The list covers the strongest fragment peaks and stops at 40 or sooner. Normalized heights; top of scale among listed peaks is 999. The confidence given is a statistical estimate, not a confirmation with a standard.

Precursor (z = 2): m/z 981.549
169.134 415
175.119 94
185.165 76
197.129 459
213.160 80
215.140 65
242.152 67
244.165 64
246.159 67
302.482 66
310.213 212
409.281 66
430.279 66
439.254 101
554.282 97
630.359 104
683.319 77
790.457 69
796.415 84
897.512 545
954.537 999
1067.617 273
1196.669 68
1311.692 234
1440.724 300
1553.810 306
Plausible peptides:
#1 VLPVLEDELGPGIAEALAR (confidence 99%)
Modified residues: none
Chemical formula: C88H148N22O28
Explained intensity: 92%
Bond coverage: 13 of 18
Precursor neutral mass: 1961.083 Da
Order not shown by the fragments: V1-L2, P11-I13, A14-E15, A16-L17
Peak assignments:
y1: 175.119
y2: 246.159
y4: 430.279
y6: 630.359
y9: 897.512
y10: 954.537
y11: 1067.617
y12: 1196.669
y13: 1311.692
y14: 1440.724
y15: 1553.810
b2: 213.160
b3: 310.213
b4: 409.281
a2: 185.165
int(PV-CO): 169.134
int(PV): 197.129
int(GIA): 242.152
int(PVLE): 439.254
int(PVLED): 554.282

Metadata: Biological source: Microbacterium sp. Experimental condition: strain: HG3. Proteolytic enzyme: trypsin. Instrument used: Q Exactive HF.